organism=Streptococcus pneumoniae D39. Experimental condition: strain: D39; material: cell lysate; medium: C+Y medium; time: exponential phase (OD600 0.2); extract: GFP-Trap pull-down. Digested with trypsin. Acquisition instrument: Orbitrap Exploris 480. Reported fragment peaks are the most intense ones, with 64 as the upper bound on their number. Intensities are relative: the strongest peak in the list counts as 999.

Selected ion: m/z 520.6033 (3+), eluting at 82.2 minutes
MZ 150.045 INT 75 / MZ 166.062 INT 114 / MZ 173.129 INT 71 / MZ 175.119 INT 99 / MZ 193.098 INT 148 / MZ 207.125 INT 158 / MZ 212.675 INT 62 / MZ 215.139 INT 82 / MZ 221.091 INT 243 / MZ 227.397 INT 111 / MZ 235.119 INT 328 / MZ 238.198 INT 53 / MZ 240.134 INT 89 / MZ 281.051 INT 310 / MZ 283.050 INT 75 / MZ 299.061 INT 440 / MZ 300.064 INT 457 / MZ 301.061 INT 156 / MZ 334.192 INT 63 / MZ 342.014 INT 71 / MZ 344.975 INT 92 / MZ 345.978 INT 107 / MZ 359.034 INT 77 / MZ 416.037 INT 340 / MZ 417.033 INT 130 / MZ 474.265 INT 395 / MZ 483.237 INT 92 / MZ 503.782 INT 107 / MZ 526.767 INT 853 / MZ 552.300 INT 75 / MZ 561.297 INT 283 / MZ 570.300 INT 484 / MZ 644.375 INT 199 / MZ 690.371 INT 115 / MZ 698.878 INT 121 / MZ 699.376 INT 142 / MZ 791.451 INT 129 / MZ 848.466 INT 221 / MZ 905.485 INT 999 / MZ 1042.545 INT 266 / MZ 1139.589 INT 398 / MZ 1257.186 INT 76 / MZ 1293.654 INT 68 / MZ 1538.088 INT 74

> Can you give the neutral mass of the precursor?
Take the m/z, subtract 1.00728, multiply what remains by 3, and you get 1558.788 Da.

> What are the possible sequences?
YGTVPHGGFGIGIER
Chance of being right: 99%

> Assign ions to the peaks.
175.119 is y1 | 193.098 is a2 | 207.125 is PH-CO internal | 221.091 is b2 | 235.119 is PH internal | 474.265 is y4 | 561.297 is y11-H2O²⁺ | 570.300 is y11²⁺ | 644.375 is y6 | 698.878 is y14²⁺ | 699.376 is y14²⁺+i | 791.451 is y7 | 848.466 is y8 | 905.485 is y9 | 1042.545 is y10 | 1139.589 is y11

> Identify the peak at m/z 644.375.
That's y6 at m/z 644.375, in other words the last 6 residues (GIGIER), charge 1+.